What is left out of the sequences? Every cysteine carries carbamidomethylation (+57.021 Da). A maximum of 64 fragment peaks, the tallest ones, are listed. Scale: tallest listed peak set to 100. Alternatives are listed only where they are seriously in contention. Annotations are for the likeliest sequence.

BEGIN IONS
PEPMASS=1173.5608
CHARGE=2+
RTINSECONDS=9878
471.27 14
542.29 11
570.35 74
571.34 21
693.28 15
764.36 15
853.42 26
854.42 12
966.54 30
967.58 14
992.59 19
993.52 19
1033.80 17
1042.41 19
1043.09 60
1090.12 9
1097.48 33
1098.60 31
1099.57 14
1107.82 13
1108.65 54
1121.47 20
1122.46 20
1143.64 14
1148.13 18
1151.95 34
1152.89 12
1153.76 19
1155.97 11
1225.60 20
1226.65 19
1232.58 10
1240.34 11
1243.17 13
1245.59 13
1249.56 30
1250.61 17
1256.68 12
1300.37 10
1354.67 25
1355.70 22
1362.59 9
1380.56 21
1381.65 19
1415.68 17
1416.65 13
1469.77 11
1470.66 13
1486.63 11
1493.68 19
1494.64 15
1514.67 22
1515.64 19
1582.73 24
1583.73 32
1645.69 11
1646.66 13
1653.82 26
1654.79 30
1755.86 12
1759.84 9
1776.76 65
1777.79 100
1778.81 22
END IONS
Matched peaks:
693.28,y6
764.36,y7
992.59,y9
1121.47,y10
1249.56,y11
1380.56,y12
1493.68,y13
1776.76,y16
471.27,b4
570.35,b5
853.42,b8
966.54,b9
1097.48,b10
1225.60,b11
1354.67,b12
1469.77,b13
1582.73,b14
1653.82,b15
1232.58,y11-NH3
1362.59,y12-H2O
542.29,a5
571.34,b5 13C
854.42,b8 13C
967.58,b9 13C
1226.65,b11 13C
1250.61,y11 13C
1355.70,b12 13C
1381.65,y12 13C
1470.66,b13 13C
1494.64,y13 13C
1654.79,b15 13C
Proposed peptide: VIEEVPGELMQEDLATDDVML
ID confidence: firm
Lower-ranked matches: none
Formula: C100H164N22O38S2; Calculated monoisotopic mass: 2345.1018 Da; Precursor mass error: +2.2 ppm; Explained intensity: 50%; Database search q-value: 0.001; Precursor neutral mass: 2345.107 Da

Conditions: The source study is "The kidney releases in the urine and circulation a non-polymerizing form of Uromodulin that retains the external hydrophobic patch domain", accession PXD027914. The sample originates from Homo sapiens. Recorded for this sample: method: Orbitrap Fusion Lumos, chymotrypsin digest, CID. The proteins were cleaved with chymotrypsin. Fragmentation by CID. Expect fragment mass errors of up to 0.5 m/z.